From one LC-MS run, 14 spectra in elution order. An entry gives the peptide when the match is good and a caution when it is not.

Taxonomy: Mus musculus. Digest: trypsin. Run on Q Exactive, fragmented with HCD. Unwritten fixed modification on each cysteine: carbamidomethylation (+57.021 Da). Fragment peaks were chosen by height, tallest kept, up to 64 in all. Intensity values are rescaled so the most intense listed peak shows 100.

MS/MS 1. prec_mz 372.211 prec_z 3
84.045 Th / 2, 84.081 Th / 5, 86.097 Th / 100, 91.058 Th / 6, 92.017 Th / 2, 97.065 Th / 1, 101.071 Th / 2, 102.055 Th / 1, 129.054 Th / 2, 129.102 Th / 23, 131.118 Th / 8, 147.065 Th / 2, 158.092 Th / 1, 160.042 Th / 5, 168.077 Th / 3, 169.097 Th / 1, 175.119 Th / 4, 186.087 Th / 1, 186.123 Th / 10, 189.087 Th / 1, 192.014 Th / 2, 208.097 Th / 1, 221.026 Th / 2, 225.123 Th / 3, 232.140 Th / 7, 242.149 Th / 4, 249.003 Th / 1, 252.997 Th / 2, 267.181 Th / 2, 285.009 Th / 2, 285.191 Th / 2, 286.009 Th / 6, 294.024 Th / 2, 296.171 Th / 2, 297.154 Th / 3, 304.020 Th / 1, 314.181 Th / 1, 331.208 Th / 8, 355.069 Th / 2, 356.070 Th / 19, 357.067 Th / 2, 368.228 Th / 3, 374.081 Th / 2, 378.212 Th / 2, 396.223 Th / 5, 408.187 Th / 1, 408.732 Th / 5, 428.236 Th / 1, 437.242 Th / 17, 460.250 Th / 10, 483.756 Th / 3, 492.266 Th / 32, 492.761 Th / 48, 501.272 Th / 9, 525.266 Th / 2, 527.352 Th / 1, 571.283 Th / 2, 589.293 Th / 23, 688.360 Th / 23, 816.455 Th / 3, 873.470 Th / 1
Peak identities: {"175.119": "y1 +R", "232.140": "y2 +G", "331.208": "y3 +V", "460.250": "y4 +E", "589.293": "y5 +E", "688.360": "y6 +V", "816.455": "y7 +K", "408.732": "y7^2", "873.470": "y8 +G", "437.242": "y8^2", "501.272": "y9^2 +Q", "242.149": "b2 +IQ", "158.092": "y1-NH3", "314.181": "y3-NH3", "571.283": "y5-H2O", "428.236": "y8-H2O^2", "492.266": "y9-H2O^2", "492.761": "y9-NH3^2", "225.123": "b2-NH3", "186.087": "internal QG", "186.123": "internal GK", "285.191": "internal GKV", "84.045": "Imm-E-H2O", "84.081": "Imm-K-NH3", "86.097": "Imm-L/I", "101.071": "Imm-Q", "102.055": "Imm-E"}
Sequence: IQGKVEEVGR (99%)
Monoisotopic mass: 1113.6142 Da
Backbone bonds with an ion: 9 of 9
Precursor neutral mass: 1113.611 Da

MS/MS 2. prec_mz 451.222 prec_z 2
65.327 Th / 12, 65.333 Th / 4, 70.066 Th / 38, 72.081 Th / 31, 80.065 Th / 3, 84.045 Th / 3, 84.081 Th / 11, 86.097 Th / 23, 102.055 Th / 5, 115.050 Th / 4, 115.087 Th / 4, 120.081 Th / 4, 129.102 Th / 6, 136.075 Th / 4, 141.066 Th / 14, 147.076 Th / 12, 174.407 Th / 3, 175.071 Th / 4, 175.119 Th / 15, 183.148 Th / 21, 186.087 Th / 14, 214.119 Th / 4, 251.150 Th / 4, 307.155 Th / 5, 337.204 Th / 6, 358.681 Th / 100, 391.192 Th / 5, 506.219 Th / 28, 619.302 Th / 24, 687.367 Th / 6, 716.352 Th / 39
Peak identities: {"175.119": "y1 +R", "391.192": "y3 +TS(+27.99)", "506.219": "y4 +D", "619.302": "y5 +L", "716.352": "y6 +P", "358.681": "y6^2", "115.050": "b2 +GG", "186.087": "b3 +A", "70.066": "Imm-P", "86.097": "Imm-L/I"}
Sequence: GGAPLDTS(+27.99)R (45%) or GGAPLDT(+27.99)SR (40%)
Same sequence; the site is what is uncertain.
Precursor neutral mass: 900.429 Da

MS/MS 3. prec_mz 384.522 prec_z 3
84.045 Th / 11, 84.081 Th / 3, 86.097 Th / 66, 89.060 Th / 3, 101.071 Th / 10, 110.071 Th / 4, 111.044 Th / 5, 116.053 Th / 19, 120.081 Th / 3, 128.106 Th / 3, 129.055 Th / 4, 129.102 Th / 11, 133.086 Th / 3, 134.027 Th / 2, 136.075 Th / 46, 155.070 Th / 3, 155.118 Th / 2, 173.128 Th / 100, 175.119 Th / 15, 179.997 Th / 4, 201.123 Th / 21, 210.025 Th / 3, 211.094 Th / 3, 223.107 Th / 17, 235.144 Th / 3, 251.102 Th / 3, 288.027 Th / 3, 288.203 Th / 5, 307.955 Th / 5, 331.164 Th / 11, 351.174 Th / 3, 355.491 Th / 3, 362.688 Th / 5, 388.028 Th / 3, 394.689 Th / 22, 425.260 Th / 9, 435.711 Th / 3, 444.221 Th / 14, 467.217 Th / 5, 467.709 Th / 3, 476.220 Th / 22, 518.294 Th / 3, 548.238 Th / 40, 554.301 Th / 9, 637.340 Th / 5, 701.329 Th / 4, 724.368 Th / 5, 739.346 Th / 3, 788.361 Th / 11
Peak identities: {"175.119": "y1 +R", "288.203": "y2 +I", "425.260": "y3 +H", "554.301": "y4 +E", "701.329": "y5 +M(+15.99)", "351.174": "y5^2", "788.361": "y6 +S", "394.689": "y6^2", "476.220": "y7^2 +Y", "201.123": "b2 +TV", "637.340": "y5-CH4SO", "724.368": "y6-CH4SO", "362.688": "y6-CH4SO^2", "444.221": "y7-CH4SO^2", "467.217": "y7-H2O^2", "467.709": "y7-NH3^2", "173.128": "a2", "223.107": "internal YS-CO", "251.102": "internal YS", "84.045": "Imm-E-H2O", "86.097": "Imm-L/I", "110.071": "Imm-H", "136.075": "Imm-Y"}
Sequence: TVYSM(+15.99)EHIR (99%)
Monoisotopic mass: 1150.5441 Da
Backbone bonds with an ion: 7 of 8
Precursor neutral mass: 1150.544 Da

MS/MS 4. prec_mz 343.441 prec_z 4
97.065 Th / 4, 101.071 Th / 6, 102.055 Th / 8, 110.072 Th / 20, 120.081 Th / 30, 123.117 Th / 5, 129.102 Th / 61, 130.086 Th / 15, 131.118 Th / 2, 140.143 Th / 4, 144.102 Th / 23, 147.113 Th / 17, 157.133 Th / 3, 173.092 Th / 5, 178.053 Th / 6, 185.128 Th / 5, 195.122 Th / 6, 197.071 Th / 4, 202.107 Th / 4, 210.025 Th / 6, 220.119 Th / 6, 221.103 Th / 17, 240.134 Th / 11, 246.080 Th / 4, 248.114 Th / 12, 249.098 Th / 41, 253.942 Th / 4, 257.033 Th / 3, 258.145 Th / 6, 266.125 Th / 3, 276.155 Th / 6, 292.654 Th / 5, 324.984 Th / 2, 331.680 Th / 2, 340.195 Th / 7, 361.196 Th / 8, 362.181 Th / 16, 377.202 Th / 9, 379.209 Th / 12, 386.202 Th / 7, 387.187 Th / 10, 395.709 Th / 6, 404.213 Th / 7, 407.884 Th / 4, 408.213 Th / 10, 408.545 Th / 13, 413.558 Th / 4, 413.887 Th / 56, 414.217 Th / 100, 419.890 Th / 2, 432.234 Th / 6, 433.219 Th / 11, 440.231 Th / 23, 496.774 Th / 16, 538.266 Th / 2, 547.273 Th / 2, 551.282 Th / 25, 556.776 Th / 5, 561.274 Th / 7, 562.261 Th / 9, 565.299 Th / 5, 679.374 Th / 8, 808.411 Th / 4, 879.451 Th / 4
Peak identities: {"147.113": "y1 +K", "276.155": "y2 +Q(+0.98)", "404.213": "y3 +Q", "551.282": "y4 +F", "679.374": "y5 +K", "340.195": "y5^2", "808.411": "y6 +E", "879.451": "y7 +A", "440.231": "y7^2", "496.774": "y8^2 +L", "565.299": "y9^2 +H", "377.202": "y9^3", "419.890": "y10^3 +Q", "379.209": "b3 +LQH", "129.102": "y1-H2O", "130.086": "y1-NH3", "258.145": "y2-H2O", "386.202": "y3-H2O", "387.187": "y3-NH3", "331.680": "y5-NH3^2", "395.709": "y6-H2O^2", "361.196": "b3-H2O", "362.181": "b3-NH3", "101.071": "Imm-Q", "102.055": "Imm-E", "110.072": "Imm-H", "120.081": "Imm-F"}
Sequence: LQHLAEKFQQ(+0.98)K (98%)
Monoisotopic mass: 1369.7354 Da
Backbone bonds with an ion: 10 of 10
Precursor neutral mass: 1369.735 Da

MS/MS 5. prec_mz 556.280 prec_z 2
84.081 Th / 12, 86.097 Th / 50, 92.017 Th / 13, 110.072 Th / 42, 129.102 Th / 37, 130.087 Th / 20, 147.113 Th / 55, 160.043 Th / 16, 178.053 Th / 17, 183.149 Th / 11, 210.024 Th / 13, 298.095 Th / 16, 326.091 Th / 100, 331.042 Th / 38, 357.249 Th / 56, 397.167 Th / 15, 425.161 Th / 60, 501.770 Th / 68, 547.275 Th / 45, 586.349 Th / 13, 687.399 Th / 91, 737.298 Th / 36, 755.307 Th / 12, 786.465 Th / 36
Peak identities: {"147.113": "y1 +K", "357.249": "y3 +PI", "586.349": "y6 +GTA", "687.399": "y7 +T", "786.465": "y8 +V", "326.091": "b2 +(+27.99)-CH", "425.161": "b3 +V", "755.307": "b7", "129.102": "y1-H2O", "130.087": "y1-NH3", "737.298": "b7-H2O", "298.095": "a2", "397.167": "a3", "547.275": "precursor-H2O^2", "84.081": "Imm-K-NH3", "86.097": "Imm-L/I", "110.072": "Imm-H"}
Sequence: (+27.99)-CHVTGTAPIK (90%)
Monoisotopic mass: 1110.5492 Da
Backbone bonds with an ion: 5 of 9
Precursor neutral mass: 1110.545 Da

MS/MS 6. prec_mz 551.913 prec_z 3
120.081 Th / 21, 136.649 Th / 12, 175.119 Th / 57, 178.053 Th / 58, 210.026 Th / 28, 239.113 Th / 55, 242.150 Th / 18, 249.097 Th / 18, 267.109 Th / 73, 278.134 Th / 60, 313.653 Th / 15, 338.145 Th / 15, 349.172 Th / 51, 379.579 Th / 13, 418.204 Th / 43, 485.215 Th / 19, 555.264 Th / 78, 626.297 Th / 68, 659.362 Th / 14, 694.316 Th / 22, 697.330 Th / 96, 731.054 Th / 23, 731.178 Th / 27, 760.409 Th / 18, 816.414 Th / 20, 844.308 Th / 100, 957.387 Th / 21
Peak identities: {"175.119": "y1 +R", "418.204": "y3 +QD", "555.264": "y4 +H", "278.134": "y4^2", "626.297": "y5 +A", "313.653": "y5^2", "697.330": "y6 +A", "349.172": "y6^2", "694.316": "y12^2", "267.109": "b2 +HE", "338.145": "b3 +A", "485.215": "b4 +F", "844.308": "b7 +ES(+27.99)D", "957.387": "b8 +L", "249.097": "b2-H2O", "239.113": "a2", "120.081": "Imm-F"}
Sequence: HEAFES(+27.99)DLAAHQDR (85%)
Monoisotopic mass: 1652.7179 Da
Backbone bonds with an ion: 9 of 13
Precursor neutral mass: 1652.717 Da

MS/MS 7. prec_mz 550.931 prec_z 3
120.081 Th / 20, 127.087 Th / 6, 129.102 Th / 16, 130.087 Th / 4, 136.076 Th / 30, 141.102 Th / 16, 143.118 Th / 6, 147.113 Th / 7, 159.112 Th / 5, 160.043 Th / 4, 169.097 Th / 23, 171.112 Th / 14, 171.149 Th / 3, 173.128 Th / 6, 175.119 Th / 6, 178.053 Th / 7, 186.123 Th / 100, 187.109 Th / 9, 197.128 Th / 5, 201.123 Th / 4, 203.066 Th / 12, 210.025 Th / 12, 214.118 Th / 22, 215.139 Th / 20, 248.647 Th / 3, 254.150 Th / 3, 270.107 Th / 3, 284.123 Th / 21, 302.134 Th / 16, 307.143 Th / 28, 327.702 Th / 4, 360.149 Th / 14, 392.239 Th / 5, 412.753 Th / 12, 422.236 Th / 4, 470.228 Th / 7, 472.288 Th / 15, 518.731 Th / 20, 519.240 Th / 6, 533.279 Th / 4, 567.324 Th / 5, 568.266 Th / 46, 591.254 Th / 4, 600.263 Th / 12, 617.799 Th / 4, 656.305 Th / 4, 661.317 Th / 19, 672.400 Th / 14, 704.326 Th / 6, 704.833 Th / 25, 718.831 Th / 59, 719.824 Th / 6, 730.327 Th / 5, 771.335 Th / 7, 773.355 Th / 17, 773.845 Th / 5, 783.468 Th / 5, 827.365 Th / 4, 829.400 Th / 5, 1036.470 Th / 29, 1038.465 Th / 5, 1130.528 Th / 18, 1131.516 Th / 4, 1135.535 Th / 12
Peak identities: {"147.113": "y1 +K", "307.143": "y2 +C", "1036.470": "y9", "518.731": "y9^2", "1135.535": "y10 +V", "568.266": "y10^2", "617.799": "y11^2 +V", "661.317": "y12^2 +S", "718.831": "y13^2 +D", "214.118": "b2 +NV", "129.102": "y1-H2O", "130.087": "y1-NH3", "186.123": "a2", "159.112": "internal SV-CO", "169.097": "internal SV-H2O", "187.109": "internal SV", "203.066": "internal DS", "284.123": "internal VDS-H2O", "302.134": "internal VDS"}
Sequence: NVDSVVGGACRLDCK at M+1 (99%)
Monoisotopic mass: 1648.7661 Da
Backbone bonds with an ion: 7 of 14
Precursor neutral mass: 1649.771 Da (M+1 peak)

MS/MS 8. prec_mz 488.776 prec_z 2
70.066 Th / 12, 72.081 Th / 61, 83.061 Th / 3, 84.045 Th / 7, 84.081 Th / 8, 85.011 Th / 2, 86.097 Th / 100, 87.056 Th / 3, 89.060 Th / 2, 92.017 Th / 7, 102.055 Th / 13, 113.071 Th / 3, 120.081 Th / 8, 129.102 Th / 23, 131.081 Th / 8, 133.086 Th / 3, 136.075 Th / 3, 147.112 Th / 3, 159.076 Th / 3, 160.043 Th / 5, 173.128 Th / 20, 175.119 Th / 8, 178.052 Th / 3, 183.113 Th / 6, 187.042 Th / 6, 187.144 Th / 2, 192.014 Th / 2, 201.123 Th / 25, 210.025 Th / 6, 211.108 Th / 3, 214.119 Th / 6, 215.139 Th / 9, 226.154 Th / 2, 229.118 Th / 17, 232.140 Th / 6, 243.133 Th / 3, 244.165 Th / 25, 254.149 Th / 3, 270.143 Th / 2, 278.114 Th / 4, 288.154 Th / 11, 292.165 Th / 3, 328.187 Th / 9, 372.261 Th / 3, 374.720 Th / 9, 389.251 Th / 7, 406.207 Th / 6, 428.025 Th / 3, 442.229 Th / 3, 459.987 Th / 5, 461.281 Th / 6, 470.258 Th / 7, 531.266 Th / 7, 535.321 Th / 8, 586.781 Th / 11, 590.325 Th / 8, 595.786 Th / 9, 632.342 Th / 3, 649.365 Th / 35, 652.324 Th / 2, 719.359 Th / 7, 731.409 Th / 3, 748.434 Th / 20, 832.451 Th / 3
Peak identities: {"147.112": "y1 +K", "244.165": "y2 +P", "372.261": "y3 +K", "535.321": "y4 +Y", "649.365": "y5 +N", "748.434": "y6 +V", "374.720": "y6^2", "229.118": "b2 +S(+27.99)I", "328.187": "b3 +V", "442.229": "b4 +N", "129.102": "y1-H2O", "226.154": "y2-H2O", "632.342": "y5-NH3", "731.409": "y6-NH3", "211.108": "b2-H2O", "201.123": "a2", "214.119": "internal VN", "278.114": "internal NY", "292.165": "internal YK", "406.207": "internal NYK", "70.066": "Imm-P", "72.081": "Imm-V", "84.081": "Imm-K-NH3", "86.097": "Imm-L/I", "87.056": "Imm-N", "136.075": "Imm-Y"}
Sequence: S(+27.99)IVNYKPK (55%) or (+27.99)-SIVNYKPK (30%)
Same sequence; the site is what is uncertain.
Precursor neutral mass: 975.537 Da

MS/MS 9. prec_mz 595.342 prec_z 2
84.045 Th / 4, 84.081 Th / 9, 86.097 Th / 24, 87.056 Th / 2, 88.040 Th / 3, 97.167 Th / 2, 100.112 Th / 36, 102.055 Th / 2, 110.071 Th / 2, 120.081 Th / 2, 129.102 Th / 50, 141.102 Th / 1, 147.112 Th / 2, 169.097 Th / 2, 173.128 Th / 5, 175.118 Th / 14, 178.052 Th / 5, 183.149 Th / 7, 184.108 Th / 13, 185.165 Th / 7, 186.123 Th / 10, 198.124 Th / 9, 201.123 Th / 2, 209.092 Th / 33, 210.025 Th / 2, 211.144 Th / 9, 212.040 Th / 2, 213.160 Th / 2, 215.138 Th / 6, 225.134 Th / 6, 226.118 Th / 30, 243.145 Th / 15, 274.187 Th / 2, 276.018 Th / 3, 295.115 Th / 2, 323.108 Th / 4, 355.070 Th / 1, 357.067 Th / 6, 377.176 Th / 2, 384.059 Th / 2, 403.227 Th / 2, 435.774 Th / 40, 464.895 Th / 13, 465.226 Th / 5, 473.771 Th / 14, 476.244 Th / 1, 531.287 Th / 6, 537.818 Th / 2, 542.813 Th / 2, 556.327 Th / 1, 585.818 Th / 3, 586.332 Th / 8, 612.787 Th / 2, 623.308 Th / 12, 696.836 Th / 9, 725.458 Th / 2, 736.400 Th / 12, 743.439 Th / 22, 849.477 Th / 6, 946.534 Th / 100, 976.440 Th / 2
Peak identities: {"175.118": "y1 +R", "377.176": "y3 +SD", "476.244": "y4 +V", "623.308": "y5 +F", "736.400": "y6 +I", "849.477": "y7 +I", "946.534": "y8 +P", "473.771": "y8^2", "537.818": "y9^2 +K", "243.145": "b2 +NK", "225.134": "b2-H2O", "226.118": "b2-NH3", "87.056": "a1", "586.332": "precursor-NH3^2", "183.149": "internal PI-CO", "211.144": "internal PI", "84.081": "Imm-K-NH3", "86.097": "Imm-L/I", "88.040": "Imm-D", "120.081": "Imm-F"}
Sequence: NKPIIFVSDR at M+1 (99%)
Monoisotopic mass: 1187.6663 Da
Backbone bonds with an ion: 8 of 9
Precursor neutral mass: 1188.669 Da (M+1 peak)

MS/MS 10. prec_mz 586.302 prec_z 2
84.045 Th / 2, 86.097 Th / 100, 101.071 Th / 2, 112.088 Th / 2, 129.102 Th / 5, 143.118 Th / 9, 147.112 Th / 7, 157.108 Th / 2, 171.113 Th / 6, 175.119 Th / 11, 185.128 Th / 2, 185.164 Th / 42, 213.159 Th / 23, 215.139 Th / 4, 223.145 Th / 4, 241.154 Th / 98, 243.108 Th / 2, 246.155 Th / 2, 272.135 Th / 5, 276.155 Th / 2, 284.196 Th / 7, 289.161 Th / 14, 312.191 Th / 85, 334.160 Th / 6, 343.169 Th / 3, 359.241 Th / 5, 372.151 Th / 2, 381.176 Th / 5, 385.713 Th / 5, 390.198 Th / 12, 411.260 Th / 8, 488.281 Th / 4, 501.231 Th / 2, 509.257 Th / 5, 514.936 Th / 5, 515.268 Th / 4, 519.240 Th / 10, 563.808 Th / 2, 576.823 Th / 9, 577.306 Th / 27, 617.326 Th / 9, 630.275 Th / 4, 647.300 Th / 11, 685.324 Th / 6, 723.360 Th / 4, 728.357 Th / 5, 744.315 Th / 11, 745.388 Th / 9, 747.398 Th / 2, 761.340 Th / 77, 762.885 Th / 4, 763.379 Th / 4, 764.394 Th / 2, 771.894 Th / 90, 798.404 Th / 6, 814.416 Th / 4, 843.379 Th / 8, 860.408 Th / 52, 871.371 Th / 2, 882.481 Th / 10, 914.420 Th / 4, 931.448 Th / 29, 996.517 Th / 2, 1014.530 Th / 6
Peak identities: {"147.112": "y1 +K", "276.155": "y2 +E", "390.198": "y3 +N", "519.240": "y4 +E", "647.300": "y5 +Q", "761.340": "y6 +N", "381.176": "y6^2", "860.408": "y7 +V", "931.448": "y8 +A", "241.154": "b2 +(+27.99)-VL", "312.191": "b3 +A", "411.260": "b4 +V", "129.102": "y1-H2O", "501.231": "y4-H2O", "630.275": "y5-NH3", "744.315": "y6-NH3", "843.379": "y7-NH3", "914.420": "y8-NH3", "223.145": "b2-H2O", "764.394": "b7-H2O", "213.159": "a2", "284.196": "a3", "143.118": "internal AV-CO", "171.113": "internal AV", "185.128": "internal LA", "243.108": "internal NQ", "372.151": "internal NQE", "84.045": "Imm-E-H2O", "86.097": "Imm-L/I", "101.071": "Imm-Q"}
Sequence: (+27.99)-VLAVNQENEK (85%)
Monoisotopic mass: 1170.5881 Da
Backbone bonds with an ion: 8 of 9
Precursor neutral mass: 1170.589 Da

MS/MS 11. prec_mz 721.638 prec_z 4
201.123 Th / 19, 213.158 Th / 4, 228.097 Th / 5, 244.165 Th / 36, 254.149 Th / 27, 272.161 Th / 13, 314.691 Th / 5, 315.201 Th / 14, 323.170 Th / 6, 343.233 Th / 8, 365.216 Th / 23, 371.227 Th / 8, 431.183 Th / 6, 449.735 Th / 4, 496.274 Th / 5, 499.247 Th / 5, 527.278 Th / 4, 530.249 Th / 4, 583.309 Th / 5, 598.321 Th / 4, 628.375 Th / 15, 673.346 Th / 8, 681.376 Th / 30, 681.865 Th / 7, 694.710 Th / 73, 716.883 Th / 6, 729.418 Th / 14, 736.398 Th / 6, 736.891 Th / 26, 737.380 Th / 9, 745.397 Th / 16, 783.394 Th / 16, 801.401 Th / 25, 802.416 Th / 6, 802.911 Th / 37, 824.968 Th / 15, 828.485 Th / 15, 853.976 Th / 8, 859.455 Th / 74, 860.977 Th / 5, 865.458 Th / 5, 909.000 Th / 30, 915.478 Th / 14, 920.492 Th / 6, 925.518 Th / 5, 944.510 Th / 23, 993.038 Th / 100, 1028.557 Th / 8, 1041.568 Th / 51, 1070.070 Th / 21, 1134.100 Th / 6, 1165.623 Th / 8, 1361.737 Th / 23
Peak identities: {"244.165": "y2 +PK", "315.201": "y3 +A", "915.478": "y8", "1028.557": "y9 +I", "583.309": "y10^2 +H", "1361.737": "y12 +PV", "681.376": "y12^2", "745.397": "y13^2 +Q", "802.911": "y14^2 +D", "859.455": "y15^2 +L", "909.000": "y16^2 +V", "944.510": "y17^2 +A", "993.038": "y18^2 +P", "1041.568": "y19^2 +P", "694.710": "y19^3", "1070.070": "y20^2 +G", "1134.100": "y22^2 +GA", "201.123": "b2 +VT", "272.161": "b3 +A", "371.227": "b4 +V", "673.346": "b8", "801.401": "b10 +AG", "1165.623": "b14", "449.735": "y8-NH3^2", "736.398": "y13-H2O^2", "736.891": "y13-NH3^2", "254.149": "b3-H2O", "527.278": "b6-H2O", "598.321": "b7-H2O", "783.394": "b10-H2O", "343.233": "a4", "716.883": "precursor-H2O^4", "213.158": "internal VL", "323.170": "internal AGPP", "365.216": "internal PPAV", "496.274": "internal PAVLD"}
Sequence: VTAVSSAGAGPPAVLDQPVHIQEITEAPK at M+1 (99%)
Monoisotopic mass: 2881.5185 Da
Backbone bonds with an ion: 19 of 28
Precursor neutral mass: 2882.523 Da (M+1 peak)

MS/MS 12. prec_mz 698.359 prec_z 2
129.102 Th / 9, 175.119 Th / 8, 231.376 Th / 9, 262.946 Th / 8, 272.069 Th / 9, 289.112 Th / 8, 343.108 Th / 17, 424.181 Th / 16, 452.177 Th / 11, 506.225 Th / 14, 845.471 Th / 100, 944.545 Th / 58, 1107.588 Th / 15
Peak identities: {"175.119": "y1 +R", "845.471": "y7", "944.545": "y8 +V", "1107.588": "y9 +Y", "289.112": "b3 +SSN", "452.177": "b4 +Y", "424.181": "a4"}
Sequence: SSNYVS(+27.99)SLEILR (20%) or SSNYVSS(+27.99)LEILR (20%)
Same sequence; the site is what is uncertain.
Precursor neutral mass: 1394.703 Da

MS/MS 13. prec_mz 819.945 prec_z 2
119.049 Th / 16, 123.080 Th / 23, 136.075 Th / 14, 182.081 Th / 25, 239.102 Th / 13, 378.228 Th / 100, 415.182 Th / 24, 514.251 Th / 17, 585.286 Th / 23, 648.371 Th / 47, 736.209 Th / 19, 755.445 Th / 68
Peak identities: {"755.445": "y6", "648.371": "y12^2", "415.182": "b4", "514.251": "b5 +V", "585.286": "b6 +A"}
Sequence: (+27.99)-ISDAVAALDPVDLRR (35%) or IS(+27.99)DAVAALDPVDLRR (5%)
Same sequence; the site is what is uncertain.
Precursor neutral mass: 1637.875 Da

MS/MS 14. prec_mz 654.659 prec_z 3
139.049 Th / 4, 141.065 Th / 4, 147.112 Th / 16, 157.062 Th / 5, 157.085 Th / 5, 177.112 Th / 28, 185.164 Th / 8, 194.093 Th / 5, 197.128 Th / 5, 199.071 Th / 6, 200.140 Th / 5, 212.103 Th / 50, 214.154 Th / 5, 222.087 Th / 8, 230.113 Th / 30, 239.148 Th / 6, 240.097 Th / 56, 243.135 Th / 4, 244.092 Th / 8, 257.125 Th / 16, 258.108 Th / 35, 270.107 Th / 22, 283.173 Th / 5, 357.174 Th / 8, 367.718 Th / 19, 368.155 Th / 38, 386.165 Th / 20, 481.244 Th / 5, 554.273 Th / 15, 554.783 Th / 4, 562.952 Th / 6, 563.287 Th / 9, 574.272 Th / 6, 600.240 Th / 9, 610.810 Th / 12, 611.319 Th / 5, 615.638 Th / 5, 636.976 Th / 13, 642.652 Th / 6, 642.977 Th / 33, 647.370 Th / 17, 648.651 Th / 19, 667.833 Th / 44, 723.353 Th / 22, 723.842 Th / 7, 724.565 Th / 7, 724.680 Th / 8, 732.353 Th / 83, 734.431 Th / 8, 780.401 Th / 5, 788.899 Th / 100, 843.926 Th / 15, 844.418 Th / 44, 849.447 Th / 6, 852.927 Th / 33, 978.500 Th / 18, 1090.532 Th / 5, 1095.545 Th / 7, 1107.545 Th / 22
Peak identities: {"147.112": "y1 +K", "734.431": "y6", "367.718": "y6^2", "849.447": "y7 +D", "978.500": "y8 +E", "1107.545": "y9 +E", "554.273": "y9^2", "610.810": "y10^2 +I", "667.833": "y11^2 +N", "732.353": "y12^2 +E", "788.899": "y13^2 +I", "852.927": "y14^2 +Q", "157.062": "b2 +(+27.99)-AG", "258.108": "b3 +T", "386.165": "b4 +Q", "723.353": "y12-H2O^2", "723.842": "y12-NH3^2", "843.926": "y14-H2O^2", "844.418": "y14-NH3^2", "139.049": "b2-H2O", "240.097": "b3-H2O", "368.155": "b4-H2O", "481.244": "b5-H2O", "230.113": "a3", "648.651": "precursor-H2O^3", "243.135": "internal IE", "244.092": "internal EN", "357.174": "internal IEN"}
Sequence: (+27.99)-AGTQIENIEEDFRNGLK (85%)
Monoisotopic mass: 1960.9490 Da
Backbone bonds with an ion: 11 of 16
Precursor neutral mass: 1960.955 Da